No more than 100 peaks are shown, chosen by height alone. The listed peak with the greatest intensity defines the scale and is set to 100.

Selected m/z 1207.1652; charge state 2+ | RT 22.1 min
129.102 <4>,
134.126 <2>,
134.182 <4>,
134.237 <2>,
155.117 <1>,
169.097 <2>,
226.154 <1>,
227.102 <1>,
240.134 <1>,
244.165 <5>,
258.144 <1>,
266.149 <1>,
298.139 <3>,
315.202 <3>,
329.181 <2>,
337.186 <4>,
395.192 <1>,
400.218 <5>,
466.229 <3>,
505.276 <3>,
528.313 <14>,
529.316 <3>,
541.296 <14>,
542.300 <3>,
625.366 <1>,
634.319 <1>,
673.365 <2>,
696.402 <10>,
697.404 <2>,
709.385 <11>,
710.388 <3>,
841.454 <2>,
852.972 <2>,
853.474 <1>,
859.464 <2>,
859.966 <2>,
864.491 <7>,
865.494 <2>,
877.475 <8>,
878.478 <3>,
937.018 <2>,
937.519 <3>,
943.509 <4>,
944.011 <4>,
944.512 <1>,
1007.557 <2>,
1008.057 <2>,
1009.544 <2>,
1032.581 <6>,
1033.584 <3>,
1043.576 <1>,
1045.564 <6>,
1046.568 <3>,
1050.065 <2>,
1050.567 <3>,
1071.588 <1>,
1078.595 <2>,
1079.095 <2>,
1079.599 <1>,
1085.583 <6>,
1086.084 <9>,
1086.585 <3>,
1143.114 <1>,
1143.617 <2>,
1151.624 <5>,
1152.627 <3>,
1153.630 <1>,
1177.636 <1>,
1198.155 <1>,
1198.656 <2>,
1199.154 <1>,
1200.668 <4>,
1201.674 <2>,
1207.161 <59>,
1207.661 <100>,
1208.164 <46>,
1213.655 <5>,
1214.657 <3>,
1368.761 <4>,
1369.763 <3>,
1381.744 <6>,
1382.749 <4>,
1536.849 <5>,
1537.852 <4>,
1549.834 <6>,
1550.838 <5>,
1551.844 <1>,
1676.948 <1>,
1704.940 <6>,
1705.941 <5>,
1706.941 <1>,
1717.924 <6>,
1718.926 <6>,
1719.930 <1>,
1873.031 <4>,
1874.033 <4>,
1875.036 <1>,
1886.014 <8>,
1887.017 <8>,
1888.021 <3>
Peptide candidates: {"KEAAKPAPAPAPAPAPAPAPAPEAPK": 0.99}
Mods: none | Chemical formula: C111H177N29O31 | Precursor mass error: -0.3 ppm | Organism: Homo sapiens
Peak assignments:
| m/z | ion |
|---|---|
| 129.102 | y1-H2O |
| 169.097 | internal PA |
| 226.154 | y2-H2O |
| 227.102 | internal PE |
| 240.134 | b2-H2O |
| 244.165 | y2 |
| 258.144 | b2 |
| 266.149 | internal PAP |
| 298.139 | internal APE |
| 315.202 | y3 |
| 329.181 | b3 |
| 337.186 | internal PAPA |
| 395.192 | internal PAPE |
| 400.218 | b4 |
| 466.229 | internal PAPEA |
| 505.276 | internal PAPAPA |
| 528.313 | b5 |
| 529.316 | b5 iso1 |
| 541.296 | y5 |
| 542.300 | y5 iso1 |
| 625.366 | b6 |
| 696.402 | b7 |
| 697.404 | b7 iso1 |
| 709.385 | y7 |
| 710.388 | y7 iso1 |
| 852.972 | b19++ |
| 853.474 | b19++ iso1 |
| 859.464 | y19++ |
| 859.966 | y19++ iso1 |
| 864.491 | b9 |
| 865.494 | b9 iso1 |
| 877.475 | y9 |
| 878.478 | y9 iso1 |
| 937.018 | b21++ |
| 937.519 | b21++ iso1 |
| 943.509 | y21++ |
| 944.011 | y21++ iso1 |
| 944.512 | y21++ iso2 |
| 1007.557 | y22++ |
| 1008.057 | y22++ iso1 |
| 1032.581 | b11 |
| 1033.584 | b11 iso1 |
| 1045.564 | y11 |
| 1046.568 | y11 iso1 |
| 1050.065 | b23++ |
| 1050.567 | b23++ iso1 |
| 1078.595 | y24++ |
| 1079.095 | y24++ iso1 |
| 1079.599 | y24++ iso2 |
| 1085.583 | b24++ |
| 1086.084 | b24++ iso1 |
| 1086.585 | b24++ iso2 |
| 1143.114 | y25++ |
| 1143.617 | y25++ iso1 |
| 1198.155 | precursor-H2O++ |
| 1198.656 | precursor-NH3++ |
| 1199.154 | precursor-NH3++ iso1 |
| 1200.668 | b13 |
| 1201.674 | b13 iso1 |
| 1207.161 | precursor++ |
| 1207.661 | precursor++ iso1 |
| 1208.164 | precursor++ iso2 |
| 1213.655 | y13 |
| 1214.657 | y13 iso1 |
| 1368.761 | b15 |
| 1369.763 | b15 iso1 |
| 1381.744 | y15 |
| 1382.749 | y15 iso1 |
| 1536.849 | b17 |
| 1537.852 | b17 iso1 |
| 1549.834 | y17 |
| 1550.838 | y17 iso1 |
| 1551.844 | y17 iso2 |
| 1676.948 | a19 |
| 1704.940 | b19 |
| 1705.941 | b19 iso1 |
| 1706.941 | b19 iso2 |
| 1717.924 | y19 |
| 1718.926 | y19 iso1 |
| 1719.930 | y19 iso2 |
| 1873.031 | b21 |
| 1874.033 | b21 iso1 |
| 1875.036 | b21 iso2 |
| 1886.014 | y21 |
| 1887.017 | y21 iso1 |
| 1888.021 | y21 iso2 |

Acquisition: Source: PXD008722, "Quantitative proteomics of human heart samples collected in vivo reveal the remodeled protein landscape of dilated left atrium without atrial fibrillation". Organism(s): Homo sapiens. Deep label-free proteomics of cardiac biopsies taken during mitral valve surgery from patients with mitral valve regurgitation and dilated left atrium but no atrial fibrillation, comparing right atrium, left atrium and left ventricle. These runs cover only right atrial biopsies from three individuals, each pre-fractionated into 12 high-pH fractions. Sample details: material: right atrium biopsy; clinical group: mitral valve regurgitation; fraction: 12. Proteolysis was carried out with trypsin. The peptide ions were fragmented by HCD; the mass spectrometer was Q Exactive.